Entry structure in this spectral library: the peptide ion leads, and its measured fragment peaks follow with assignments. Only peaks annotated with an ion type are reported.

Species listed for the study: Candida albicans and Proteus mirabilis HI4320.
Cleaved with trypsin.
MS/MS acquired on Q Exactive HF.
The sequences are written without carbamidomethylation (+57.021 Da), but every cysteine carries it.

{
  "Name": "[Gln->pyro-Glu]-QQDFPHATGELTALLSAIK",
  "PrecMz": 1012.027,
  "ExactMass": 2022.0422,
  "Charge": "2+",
  "mz": [120.081, 355.125, 147.113, 235.120, 736.303, 418.267, 260.198, 207.125, 474.195, 129.103, 1094.458, 1379.622, 502.193, 240.097, 130.087, 708.307, 1216.712, 360.154, 807.334, 201.124, 908.397, 331.235, 646.290, 1287.743, 1492.702, 531.350, 645.789, 300.155, 1290.573, 1207.529, 272.162, 185.129, 215.140, 209.103, 1308.586],
  "abundance": [999, 660, 432, 420, 388, 369, 301, 296, 270, 249, 227, 214, 201, 193, 191, 191, 174, 168, 160, 153, 146, 143, 141, 135, 128, 126, 124, 119, 110, 110, 101, 99, 96, 95, 95],
  "ion": ["immonium F", "b3", "y1", "internal PH", "b6", "y4", "y2", "internal PH-CO", "b9-H2O^2", "y1-H2O", "b10", "b13", "b4", "b2", "y1-NH3", "a6", "y12", "internal DFP", "b7", "internal LS", "b8", "y3", "b12-NH3^2", "y13", "b14", "y5", "b12-H2O^2", "internal GEL", "b12-H2O", "b11", "internal LSA", "internal AL", "internal LT", "internal HA", "b12"]
}
Confidence: near certain